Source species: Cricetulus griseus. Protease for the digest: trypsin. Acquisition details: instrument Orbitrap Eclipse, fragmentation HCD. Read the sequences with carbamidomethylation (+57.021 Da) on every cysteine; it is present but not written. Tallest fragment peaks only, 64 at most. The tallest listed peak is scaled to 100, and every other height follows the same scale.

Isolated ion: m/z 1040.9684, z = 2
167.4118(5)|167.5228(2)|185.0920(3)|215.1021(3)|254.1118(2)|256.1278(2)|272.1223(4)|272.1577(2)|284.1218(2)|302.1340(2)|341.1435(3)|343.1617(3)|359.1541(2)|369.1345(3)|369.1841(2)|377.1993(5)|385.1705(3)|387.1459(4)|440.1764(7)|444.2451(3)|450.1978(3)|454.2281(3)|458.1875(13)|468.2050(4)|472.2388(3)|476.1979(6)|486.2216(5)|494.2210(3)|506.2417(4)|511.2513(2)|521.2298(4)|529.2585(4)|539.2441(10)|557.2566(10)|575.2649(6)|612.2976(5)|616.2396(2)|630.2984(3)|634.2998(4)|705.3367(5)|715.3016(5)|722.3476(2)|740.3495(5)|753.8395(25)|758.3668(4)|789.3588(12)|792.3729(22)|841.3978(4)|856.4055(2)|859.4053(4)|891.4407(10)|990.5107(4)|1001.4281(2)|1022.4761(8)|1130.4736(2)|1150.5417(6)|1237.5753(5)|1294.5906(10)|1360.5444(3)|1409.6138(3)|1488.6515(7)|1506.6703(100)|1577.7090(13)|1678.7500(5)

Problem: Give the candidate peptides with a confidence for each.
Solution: VDSTTAPDGSCVVSAQETEK (confidence 99%)

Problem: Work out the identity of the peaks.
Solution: y_14 (1506.6703) | y_14++ (753.8395) | y_7 (792.3729) | y_15 (1577.7090) | y_15++ (789.3588) | b_6-H2O (557.2566) | y_12 (1294.5906) | y_8 (891.4407) | y_14-H2O (1488.6515) | b_6 (575.2649) | y_10 (1150.5417) | y_6 (705.3367) | b_5-H2O (486.2216) | y_11 (1237.5753) | y_3 (377.1993) | y_16 (1678.7500) | y_4 (506.2417) | y_9 (990.5107) | y_5 (634.2998) | b_4-H2O (385.1705) | b_2 (215.1021) | y_13 (1409.6138) | int APDG (341.1435) | int PDGSCV (616.2396) | b_3-H2O (284.1218) | int QET (359.1541) | b_3 (302.1340)

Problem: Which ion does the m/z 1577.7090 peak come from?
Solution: At m/z 1577.7090 the ion is y_15, which denotes the last 15 residues (APDGSCVVSAQETEK), charge 1+.

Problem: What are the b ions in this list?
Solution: b2, b3 and b6.